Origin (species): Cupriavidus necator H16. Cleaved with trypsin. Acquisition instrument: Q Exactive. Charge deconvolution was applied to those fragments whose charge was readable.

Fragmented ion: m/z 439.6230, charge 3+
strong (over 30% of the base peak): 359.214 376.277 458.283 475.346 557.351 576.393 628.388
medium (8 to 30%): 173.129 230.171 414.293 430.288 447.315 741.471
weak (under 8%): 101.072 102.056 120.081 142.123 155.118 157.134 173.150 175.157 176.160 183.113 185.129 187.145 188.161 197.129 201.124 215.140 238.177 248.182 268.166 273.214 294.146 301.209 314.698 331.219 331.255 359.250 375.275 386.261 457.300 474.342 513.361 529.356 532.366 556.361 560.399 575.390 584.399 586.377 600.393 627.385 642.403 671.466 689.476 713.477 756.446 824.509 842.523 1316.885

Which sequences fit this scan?
(tmt)-EVVAITVK(tmt)
Confidence in the match: confident

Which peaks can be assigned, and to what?
| m/z | ion |
|---|---|
| 376.277 | y1 |
| 475.346 | y2 |
| 238.177 | y2^2+ |
| 576.393 | y3 |
| 689.476 | y4 |
| 359.214 | b1 |
| 458.283 | b2 |
| 557.351 | b3 |
| 628.388 | b4 |
| 741.471 | b5 |
| 842.523 | b6 |
| 359.250 | y1-17 |
| 671.466 | y4-18 |
| 824.509 | b6-18 |
| 331.219 | a1 |
| 529.356 | a3 |
| 600.393 | a4 |
| 713.477 | a5 |
| 157.134 | AI-28 internal |
| 173.129 | TV-28 internal |
| 183.113 | TV-18 internal |
| 185.129 | AI internal |
| 187.145 | IT-28 internal |
| 197.129 | IT-18 internal |
| 201.124 | TV internal |
| 215.140 | IT internal |
| 102.056 | Imm-E |
| 230.171 | whole tag |

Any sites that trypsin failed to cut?
The peptide contains none.

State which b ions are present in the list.
b1, b2, b3, b4, b5 and b6.

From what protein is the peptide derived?
DUF5666 domain-containing protein (H16_A0496, Q0KEC5), residues 182 to 189.